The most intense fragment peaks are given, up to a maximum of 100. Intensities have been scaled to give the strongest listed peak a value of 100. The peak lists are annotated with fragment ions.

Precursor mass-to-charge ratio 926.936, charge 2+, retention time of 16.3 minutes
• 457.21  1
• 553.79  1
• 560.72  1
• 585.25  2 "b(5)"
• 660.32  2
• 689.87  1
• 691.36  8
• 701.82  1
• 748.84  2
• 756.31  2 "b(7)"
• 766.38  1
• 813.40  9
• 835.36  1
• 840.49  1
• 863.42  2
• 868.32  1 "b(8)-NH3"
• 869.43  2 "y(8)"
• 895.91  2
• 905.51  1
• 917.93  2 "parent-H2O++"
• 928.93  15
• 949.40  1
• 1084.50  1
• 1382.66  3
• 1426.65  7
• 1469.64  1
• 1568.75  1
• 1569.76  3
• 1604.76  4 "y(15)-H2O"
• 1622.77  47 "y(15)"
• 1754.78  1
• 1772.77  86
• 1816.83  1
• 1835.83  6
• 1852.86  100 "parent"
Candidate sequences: {"TEPEQNGEVVHTPETSV": "80%", "none of these": "20%"}
Measured neutral mass: 1851.857 Da

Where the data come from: Material from Sus scrofa domesticus was analysed. Sample conditions: material: wound fluid from dressing; time: 24 hours post infection (day 1); extract: endogenous peptides (30 kDa filtrate). Protein cleavage by trypsin. These spectra were measured on timsTOF HT.